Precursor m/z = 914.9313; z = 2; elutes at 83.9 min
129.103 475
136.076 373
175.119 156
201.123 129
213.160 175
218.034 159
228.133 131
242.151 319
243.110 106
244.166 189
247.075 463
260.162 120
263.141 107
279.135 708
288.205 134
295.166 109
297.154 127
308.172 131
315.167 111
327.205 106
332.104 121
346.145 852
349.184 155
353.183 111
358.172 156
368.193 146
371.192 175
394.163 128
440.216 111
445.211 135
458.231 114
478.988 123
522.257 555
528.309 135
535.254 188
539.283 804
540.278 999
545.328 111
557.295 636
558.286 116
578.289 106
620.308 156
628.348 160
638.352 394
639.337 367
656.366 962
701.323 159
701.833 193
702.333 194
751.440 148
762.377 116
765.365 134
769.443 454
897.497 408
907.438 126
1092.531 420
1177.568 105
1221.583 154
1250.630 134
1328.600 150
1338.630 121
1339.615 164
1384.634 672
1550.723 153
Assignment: MDVVYETQTNIADSSR (prob. 99%)
Modified residues: none; Elemental formula: C75H121N21O30S; Monoisotopic mass: 1827.8309 Da; Precursor mass error: +9.4 ppm; Backbone bonds with an ion: 9 of 15; Organism: Nematostella vectensis; Order not shown by the fragments: M1-D2, T7-T9, N10-I11, A12-D13
Fragment ions: y1 at 175.119 | y3 at 349.184 | y5 at 535.254 | y7 at 762.377 | y10 at 1092.531 | y11 at 1221.583 | y12 at 1384.634 | b2 at 247.075 | b3 at 346.145 | b4 at 445.211 | int(YET) at 394.163 | imm. Y at 136.076

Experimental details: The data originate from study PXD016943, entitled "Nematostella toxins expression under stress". The analysed material came from Nematostella vectensis. The digest was prepared with trypsin. Setup: Q Exactive, HCD.